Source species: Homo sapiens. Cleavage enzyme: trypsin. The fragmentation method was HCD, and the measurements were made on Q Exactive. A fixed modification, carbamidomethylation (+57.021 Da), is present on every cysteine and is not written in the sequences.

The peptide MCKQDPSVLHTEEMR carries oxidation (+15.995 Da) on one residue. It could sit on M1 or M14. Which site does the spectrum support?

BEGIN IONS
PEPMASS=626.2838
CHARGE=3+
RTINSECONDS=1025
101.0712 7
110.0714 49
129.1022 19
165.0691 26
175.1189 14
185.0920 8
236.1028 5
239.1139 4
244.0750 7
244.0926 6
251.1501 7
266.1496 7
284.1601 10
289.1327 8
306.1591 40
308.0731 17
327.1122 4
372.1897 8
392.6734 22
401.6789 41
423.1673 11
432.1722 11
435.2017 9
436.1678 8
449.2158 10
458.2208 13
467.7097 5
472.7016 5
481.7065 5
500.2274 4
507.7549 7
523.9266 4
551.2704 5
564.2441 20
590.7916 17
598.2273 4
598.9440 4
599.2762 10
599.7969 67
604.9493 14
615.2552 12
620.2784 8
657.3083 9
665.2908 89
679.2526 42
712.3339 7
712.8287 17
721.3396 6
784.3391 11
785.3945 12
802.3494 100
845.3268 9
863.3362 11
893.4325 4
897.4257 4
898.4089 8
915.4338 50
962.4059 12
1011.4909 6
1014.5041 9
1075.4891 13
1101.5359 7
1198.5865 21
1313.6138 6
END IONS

Site: M1. Peptide: M[+15.9949]CKQDPSVLHTEEMR. The signal assigned to y10++ at 599.7969, y5 at 665.2908 and y6 at 802.3494 is compatible with M1 and not with M14.

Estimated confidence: 99%
Interpreted peaks: 175.12 y1 | 306.16 y2 | 435.20 y3 | 564.24 y4 | 665.29 y5 | 802.35 y6 | 401.68 y6++ | 915.43 y7 | 458.22 y7++ | 1014.50 y8 | 507.75 y8++ | 1101.54 y9 | 551.27 y9++ | 1198.59 y10 | 599.80 y10++ | 721.34 y12++ | 785.39 y13++ | 523.93 y13+++ | 308.07 b2 | 436.17 b3 | 679.25 b5 | 863.34 b7 | 432.17 b7++ | 962.41 b8 | 481.71 b8++ | 1075.49 b9 | 657.31 b11++ | 289.13 y2-NH3 | 784.34 y6-H2O | 392.67 y6-H2O++ | 897.43 y7-H2O | 898.41 y7-NH3 | 449.22 y7-H2O++ | 590.79 y10-H2O++ | 712.33 y12-H2O++ | 244.08 b2-CH4SO | 500.23 b4-CH4SO | 615.26 b5-CH4SO | 845.33 b7-H2O | 423.17 b7-H2O++ | 472.70 b8-H2O++ | 1011.49 b9-CH4SO | 604.95 precursor-CH4SO+++ | 620.28 precursor-H2O+++ | 185.09 internal PS | 239.11 internal HT | 244.09 internal QD | 251.15 internal LH | 266.15 internal PSV-H2O | 284.16 internal PSV | 372.19 internal KQD | 101.07 immonium Q | 110.07 immonium H